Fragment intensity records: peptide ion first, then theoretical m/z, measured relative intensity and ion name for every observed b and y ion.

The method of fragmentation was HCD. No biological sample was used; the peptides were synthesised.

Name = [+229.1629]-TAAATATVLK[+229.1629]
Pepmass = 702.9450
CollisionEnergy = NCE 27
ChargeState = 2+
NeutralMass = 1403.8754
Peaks
331.218 / 0.150 <b1>
376.276 / 1.000 <y1>
402.255 / 0.170 <b2>
473.292 / 0.200 <b3>
489.360 / 0.220 <y2>
544.329 / 0.240 <b4>
588.428 / 0.090 <y3>
645.377 / 0.140 <b5>
689.476 / 0.170 <y4>
716.414 / 0.140 <b6>
760.513 / 0.130 <y5>
817.462 / 0.120 <b7>
861.561 / 0.220 <y6>
916.530 / 0.140 <b8>
932.598 / 0.190 <y7>
1003.635 / 0.160 <y8>
1029.614 / 0.170 <b9>
1074.672 / 0.140 <y9>

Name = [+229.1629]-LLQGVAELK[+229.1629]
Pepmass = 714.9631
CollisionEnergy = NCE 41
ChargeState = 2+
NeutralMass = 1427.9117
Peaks
343.254 / 1.000 <b1>
376.276 / 0.480 <y1>
456.338 / 0.500 <b2>
489.360 / 0.380 <y2>
584.397 / 0.340 <b3>
618.402 / 0.200 <y3>
641.418 / 0.410 <b4>
689.440 / 0.320 <y4>
740.487 / 0.260 <b5>
788.508 / 0.070 <y5>
811.524 / 0.180 <b6>
845.529 / 0.240 <y6>
940.567 / 0.200 <b7>
973.588 / 0.090 <y7>
1053.651 / 0.050 <b8>
1086.672 / 0.110 <y8>

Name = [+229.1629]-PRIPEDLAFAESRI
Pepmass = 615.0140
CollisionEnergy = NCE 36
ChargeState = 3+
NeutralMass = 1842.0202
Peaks
132.102 / 0.021 <y1>
242.166 / 0.115 <b2(2+)>
288.203 / 0.010 <y2>
298.708 / 0.021 <b3(2+)>
361.695 / 0.021 <y6(2+)>
375.235 / 0.302 <y3>
411.755 / 0.094 <b5(2+)>
469.269 / 1.000 <b6(2+)>
504.278 / 0.073 <y4>
525.811 / 0.198 <b7(2+)>
561.329 / 0.354 <b8(2+)>
575.315 / 0.229 <y5>
634.864 / 0.167 <b9(2+)>
670.382 / 0.146 <b10(2+)>
722.383 / 0.208 <y6>
734.904 / 0.156 <b11(2+)>
778.420 / 0.031 <b12(2+)>
793.420 / 0.208 <y7>
822.503 / 0.021 <b5>
906.504 / 0.177 <y8>
937.530 / 0.062 <b6>
1021.531 / 0.021 <y9>
1050.615 / 0.021 <b7>
1121.652 / 0.042 <b8>
1247.627 / 0.021 <y11>
1268.720 / 0.010 <b9>

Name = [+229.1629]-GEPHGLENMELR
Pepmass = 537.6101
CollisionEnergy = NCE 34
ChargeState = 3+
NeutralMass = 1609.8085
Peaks
175.119 / 0.140 <y1>
287.192 / 0.060 <b1>
288.203 / 0.350 <y2>
325.677 / 0.640 <b4(2+)>
354.187 / 0.900 <b5(2+)>
410.729 / 0.150 <b6(2+)>
416.234 / 1.000 <b2>
417.246 / 0.190 <y3>
475.251 / 0.180 <b7(2+)>
513.287 / 0.460 <b3>
532.272 / 0.320 <b8(2+)>
548.286 / 0.080 <y4>
549.772 / 0.170 <y9(2+)>
597.792 / 0.070 <b9(2+)>
598.298 / 0.220 <y10(2+)>
650.346 / 0.080 <b4>
662.329 / 0.340 <y5>
662.819 / 0.070 <y11(2+)>
707.367 / 0.030 <b5>
718.856 / 0.010 <b11(2+)>
791.372 / 0.340 <y6>
820.451 / 0.010 <b6>
904.456 / 0.160 <y7>
961.477 / 0.620 <y8>
1098.536 / 0.030 <y9>

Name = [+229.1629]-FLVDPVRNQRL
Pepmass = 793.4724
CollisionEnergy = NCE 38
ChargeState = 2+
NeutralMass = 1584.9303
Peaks
288.203 / 0.010 <y2>
377.239 / 0.180 <b1>
416.262 / 0.010 <y3>
441.767 / 0.380 <y7(2+)>
490.323 / 0.130 <b2>
499.281 / 0.010 <y8(2+)>
528.824 / 0.010 <b7(2+)>
530.305 / 0.030 <y4>
589.391 / 0.090 <b3>
605.357 / 0.020 <y10(2+)>
649.875 / 0.020 <b9(2+)>
686.406 / 0.020 <y5>
704.418 / 1.000 <b4>
727.925 / 0.130 <b10(2+)>
785.474 / 0.370 <y6>
882.527 / 0.490 <y7>
900.539 / 0.030 <b6>
997.554 / 0.010 <y8>
1096.622 / 0.020 <y9>
1209.706 / 0.020 <y10>
1298.742 / 0.020 <b9>

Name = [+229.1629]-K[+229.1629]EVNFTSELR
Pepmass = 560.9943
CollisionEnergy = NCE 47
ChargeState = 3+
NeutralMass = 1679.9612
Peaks
175.119 / 1.000 <y1>
288.203 / 0.810 <y2>
294.218 / 0.160 <b1(2+)>
358.739 / 0.580 <b2(2+)>
408.273 / 0.200 <b3(2+)>
417.246 / 0.030 <y3>
465.295 / 0.580 <b4(2+)>
504.278 / 0.090 <y4>
538.829 / 0.110 <b5(2+)>
587.428 / 0.040 <b1>
589.353 / 0.050 <b6(2+)>
605.325 / 0.070 <y5>
632.869 / 0.010 <b7(2+)>
716.471 / 0.040 <b2>
752.394 / 0.050 <y6>
815.539 / 0.010 <b3>
866.437 / 0.040 <y7>
929.582 / 0.040 <b4>
965.505 / 0.030 <y8>
1094.548 / 0.030 <y9>

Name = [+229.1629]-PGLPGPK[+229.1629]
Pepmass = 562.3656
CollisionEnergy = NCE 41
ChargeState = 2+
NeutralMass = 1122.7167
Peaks
376.276 / 0.210 <y1>
384.244 / 0.430 <b2>
473.328 / 0.260 <y2>
497.328 / 0.440 <b3>
530.350 / 0.110 <y3>
627.403 / 1.000 <y4>
651.403 / 0.030 <b5>
740.487 / 0.040 <y5>
797.508 / 0.030 <y6>

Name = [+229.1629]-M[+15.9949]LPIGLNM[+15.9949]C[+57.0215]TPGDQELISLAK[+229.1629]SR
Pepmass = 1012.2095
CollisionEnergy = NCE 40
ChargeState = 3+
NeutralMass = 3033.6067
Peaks
175.119 / 0.240 <y1>
262.151 / 0.150 <y2>
345.727 / 0.030 <y4(2+)>
377.206 / 0.860 <b1>
402.269 / 0.040 <y5(2+)>
445.785 / 0.130 <y6(2+)>
490.290 / 0.780 <b2>
558.869 / 0.220 <y8(2+)>
587.342 / 0.110 <b3>
619.409 / 0.150 <y3>
623.390 / 0.080 <y9(2+)>
687.419 / 0.500 <y10(2+)>
690.446 / 0.320 <y4>
700.427 / 0.480 <b4>
744.933 / 0.040 <y11(2+)>
757.448 / 0.710 <b5>
773.444 / 0.070 <y12(2+)>
803.530 / 0.250 <y5>
821.970 / 0.910 <y13(2+)>
870.532 / 0.370 <b6>
872.494 / 0.200 <y14(2+)>
890.562 / 1.000 <y6>
952.509 / 0.050 <y15(2+)>
984.575 / 0.250 <b7>
1003.646 / 0.660 <y7>
1116.730 / 0.530 <y8>
1131.610 / 0.040 <b8>
1245.773 / 0.280 <y9>
1373.831 / 0.490 <y10>
1488.858 / 0.160 <y11>
1545.880 / 0.180 <y12>
1642.932 / 0.720 <y13>
1743.980 / 0.050 <y14>

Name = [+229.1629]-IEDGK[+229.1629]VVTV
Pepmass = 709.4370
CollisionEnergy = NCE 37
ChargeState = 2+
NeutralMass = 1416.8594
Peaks
219.134 / 0.080 <y2>
343.254 / 0.460 <b1>
472.297 / 0.300 <b2>
501.305 / 0.560 <b5(2+)>
550.839 / 0.990 <b6(2+)>
587.324 / 1.000 <b3>
600.374 / 1.000 <b7(2+)>
644.345 / 0.080 <b4>
650.897 / 0.390 <b8(2+)>
774.529 / 0.040 <y5>
831.550 / 0.490 <y6>
946.577 / 0.170 <y7>
1001.603 / 0.030 <b5>
1075.620 / 0.190 <y8>
1100.672 / 0.030 <b6>

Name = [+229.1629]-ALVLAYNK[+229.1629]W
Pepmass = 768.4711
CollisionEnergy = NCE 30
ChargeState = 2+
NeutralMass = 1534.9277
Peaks
301.207 / 0.660 <b1>
414.291 / 0.960 <b2>
513.360 / 0.910 <b3>
562.355 / 0.200 <y2>
626.444 / 0.630 <b4>
666.426 / 1.000 <b8(2+)>
676.398 / 0.320 <y3>
697.481 / 0.580 <b5>
839.461 / 0.500 <y4>
860.544 / 0.220 <b6>
910.498 / 0.660 <y5>
974.587 / 0.100 <b7>
1023.582 / 0.750 <y6>
1122.651 / 0.310 <y7>
1235.735 / 0.230 <y8>

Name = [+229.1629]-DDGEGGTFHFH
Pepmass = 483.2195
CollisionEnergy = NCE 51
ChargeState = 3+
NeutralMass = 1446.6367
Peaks
156.077 / 0.820 <y1>
220.606 / 0.060 <y3(2+)>
294.140 / 0.020 <y4(2+)>
303.145 / 0.260 <y2>
345.197 / 0.470 <b1>
440.204 / 0.030 <y3>
460.224 / 1.000 <b2>
517.246 / 0.630 <b3>
646.288 / 0.060 <b4>
703.310 / 0.040 <b5>
760.331 / 0.020 <b6>

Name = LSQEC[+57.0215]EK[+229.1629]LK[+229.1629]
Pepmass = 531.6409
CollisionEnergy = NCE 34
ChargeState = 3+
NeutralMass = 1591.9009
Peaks
201.123 / 0.100 <b2>
329.182 / 0.030 <b3>
376.276 / 0.300 <y1>
423.812 / 0.300 <y3(2+)>
458.225 / 0.040 <b4>
488.334 / 0.310 <y4(2+)>
489.360 / 0.240 <y2>
568.349 / 0.830 <y5(2+)>
632.870 / 1.000 <y6(2+)>
696.900 / 0.430 <y7(2+)>
740.416 / 0.600 <y8(2+)>

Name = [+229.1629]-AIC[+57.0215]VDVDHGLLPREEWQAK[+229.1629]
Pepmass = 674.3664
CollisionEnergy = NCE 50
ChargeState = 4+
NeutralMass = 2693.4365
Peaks
301.207 / 1.000 <b1>
376.276 / 0.300 <y1>
414.291 / 0.800 <b2>
447.313 / 0.250 <y2>
570.289 / 0.040 <b8(2+)>
574.322 / 0.640 <b3>
598.800 / 0.070 <b9(2+)>
636.849 / 0.040 <y8(2+)>
673.390 / 0.120 <b4>
693.391 / 0.020 <y9(2+)>
761.451 / 0.060 <y4>
778.443 / 0.050 <y11(2+)>
788.417 / 0.550 <b5>
887.486 / 0.040 <b6>
890.493 / 0.040 <y5>
904.486 / 0.060 <y13(2+)>
1002.513 / 0.230 <b7>
1019.536 / 0.040 <y6>
1272.690 / 0.010 <y8>
1519.814 / 0.010 <b12>